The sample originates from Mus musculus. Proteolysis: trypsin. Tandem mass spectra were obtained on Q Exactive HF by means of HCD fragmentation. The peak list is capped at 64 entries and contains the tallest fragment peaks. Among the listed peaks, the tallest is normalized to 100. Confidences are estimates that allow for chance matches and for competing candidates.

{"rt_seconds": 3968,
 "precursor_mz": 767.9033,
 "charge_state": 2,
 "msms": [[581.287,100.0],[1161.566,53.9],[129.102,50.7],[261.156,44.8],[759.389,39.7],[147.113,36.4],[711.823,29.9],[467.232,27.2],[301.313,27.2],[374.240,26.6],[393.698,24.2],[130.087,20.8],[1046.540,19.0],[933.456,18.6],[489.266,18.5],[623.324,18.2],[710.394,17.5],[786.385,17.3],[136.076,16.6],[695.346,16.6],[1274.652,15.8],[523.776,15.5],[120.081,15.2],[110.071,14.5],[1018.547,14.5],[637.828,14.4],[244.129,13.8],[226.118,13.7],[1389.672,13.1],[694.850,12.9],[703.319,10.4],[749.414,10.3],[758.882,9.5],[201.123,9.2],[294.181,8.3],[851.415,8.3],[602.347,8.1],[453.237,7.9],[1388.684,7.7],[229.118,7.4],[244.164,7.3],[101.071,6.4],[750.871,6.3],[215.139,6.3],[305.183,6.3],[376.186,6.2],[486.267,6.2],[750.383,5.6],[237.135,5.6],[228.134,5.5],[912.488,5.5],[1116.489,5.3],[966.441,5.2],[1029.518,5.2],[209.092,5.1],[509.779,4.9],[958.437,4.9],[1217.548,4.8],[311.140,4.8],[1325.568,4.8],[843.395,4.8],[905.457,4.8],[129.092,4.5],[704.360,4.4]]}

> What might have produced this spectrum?
1. DRITHYFIDLNK - high

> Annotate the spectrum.
H immonium = 110.071, F immonium = 120.081, y1-H2O = 129.102, y1-NH3 = 130.087, Y immonium = 136.076, y1 = 147.113, internal ID-CO = 201.123, internal IT = 215.139, internal LN = 228.134, internal ID = 229.118, y2-NH3 = 244.129, y2 = 261.156, internal YF = 311.140, y3 = 374.240, internal FID = 376.186, b6²⁺ = 393.698, b7²⁺ = 467.232, b4 = 486.267, y4 = 489.266, b8²⁺ = 523.776, b9²⁺ = 581.287, y5 = 602.347, b5 = 623.324, b10²⁺ = 637.828, b11²⁺ = 694.850, b11²⁺ iso1 = 695.346, y11²⁺ = 710.394, y6 = 749.414, prec-NH3²⁺ = 759.389, b6 = 786.385, a7 = 905.457, y7 = 912.488, b7 = 933.456, a8 = 1018.547, b8-NH3 = 1029.518, b8 = 1046.540, b9 = 1161.566, b10 = 1274.652, b11 = 1388.684

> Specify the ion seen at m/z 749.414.
The ion y6 gives the peak at m/z 749.414; it corresponds to the last 6 residues (FIDLNK), charge 1+.

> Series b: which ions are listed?
b4, b5, b6, b7, b8, b9, b10 and b11.